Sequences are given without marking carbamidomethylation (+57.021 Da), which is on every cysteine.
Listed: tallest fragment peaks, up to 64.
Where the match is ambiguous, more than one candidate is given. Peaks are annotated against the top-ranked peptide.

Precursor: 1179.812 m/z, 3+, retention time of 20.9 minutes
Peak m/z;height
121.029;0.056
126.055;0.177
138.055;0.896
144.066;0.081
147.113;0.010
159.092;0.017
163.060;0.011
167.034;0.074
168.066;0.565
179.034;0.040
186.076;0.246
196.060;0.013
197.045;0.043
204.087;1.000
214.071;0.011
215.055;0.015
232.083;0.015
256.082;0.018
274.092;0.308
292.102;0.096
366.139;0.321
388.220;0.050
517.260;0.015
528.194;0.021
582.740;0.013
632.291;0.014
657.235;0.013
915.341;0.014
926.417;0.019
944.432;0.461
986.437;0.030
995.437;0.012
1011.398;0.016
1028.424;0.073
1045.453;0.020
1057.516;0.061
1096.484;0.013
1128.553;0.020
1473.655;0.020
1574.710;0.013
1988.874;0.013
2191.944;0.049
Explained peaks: y1+ = 147.11, y4+ = 388.22, y5+ = 517.26, y6+ = 632.29, y9+ = 944.43, y10+ = 1057.52, y11+ = 1128.55, y14+ = 1473.66, y15+ = 1574.71, b9+ = 1045.45, y9-H2O+ = 926.42, b8-NH3+ = 915.34, b9-NH3+ = 1028.42, HexNAc fragment oxonium = 138.06, HexNAc fragment oxonium = 144.07, HexNAc-2H2O oxonium = 168.07, HexNAc-H2O oxonium = 186.08, HexNAc oxonium = 204.09, NeuAc-H2O oxonium = 274.09, NeuAc oxonium = 292.10, HexHexNAc oxonium = 366.14, Hex2HexNAc oxonium = 528.19, HexHexNAcNeuAc oxonium = 657.24, Y1++ = 1096.48, Y0+ = 1988.87, Y1+ = 2191.94, imm(W) = 159.09
Candidate sequences:
* WN[Glycan:HexNAc3Hex4NeuAc1]NTGCQALPSQDEGPSK: strong
PTMs: an N-glycan of composition HexNAc3Hex4NeuAc1 on N2
Taxon: Homo sapiens
Precursor neutral mass: 3536.414 Da
Stretches of unproven order: W1-N3, G5-Q7, P10-Q12, G15-S17

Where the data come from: Sample: Homo sapiens. Conditions of this sample: material: sputum. The enzyme used for digestion was trypsin. What were the spectra measured on? Q Exactive HF.